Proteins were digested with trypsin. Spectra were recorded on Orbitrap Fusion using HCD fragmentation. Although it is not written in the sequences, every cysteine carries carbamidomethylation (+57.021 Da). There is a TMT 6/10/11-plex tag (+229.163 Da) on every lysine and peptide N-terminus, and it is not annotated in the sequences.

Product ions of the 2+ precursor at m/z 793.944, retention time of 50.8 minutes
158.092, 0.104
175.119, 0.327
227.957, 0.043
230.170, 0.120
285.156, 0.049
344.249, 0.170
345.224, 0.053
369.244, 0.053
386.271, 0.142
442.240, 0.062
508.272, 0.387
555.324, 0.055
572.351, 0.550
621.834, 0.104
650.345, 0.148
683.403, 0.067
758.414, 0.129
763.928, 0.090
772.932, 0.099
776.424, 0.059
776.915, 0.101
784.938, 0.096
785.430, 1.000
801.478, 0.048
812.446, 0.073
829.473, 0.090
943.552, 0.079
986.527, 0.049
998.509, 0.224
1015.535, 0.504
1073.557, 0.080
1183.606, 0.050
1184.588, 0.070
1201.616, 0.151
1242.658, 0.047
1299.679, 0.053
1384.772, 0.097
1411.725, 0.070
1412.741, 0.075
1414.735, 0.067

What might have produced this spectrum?
1. RQSVEADINGLR (prob. 0.99)

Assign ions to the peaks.
158.092 y1-17, 175.119 y1, 230.170 cleaved tag, 285.156 internal ING, 345.224 y3, 386.271 b1, 442.240 y4-17, 508.272 b7^2, 555.324 y5-17, 572.351 y5, 621.834 b9^2, 650.345 b10^2, 683.403 b4-17, 758.414 y7, 784.938 p-18^2, 785.430 p-17^2, 801.478 a5, 812.446 b5-17, 829.473 b5, 986.527 y9, 998.509 b7-17, 1015.535 b7, 1073.557 y10, 1183.606 y11-18, 1184.588 y11-17, 1201.616 y11, 1242.658 b9, 1299.679 b10

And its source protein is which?
Keratin, type I cytoskeletal 10 (KRT10, P13645, Homo sapiens), residues 245 to 256.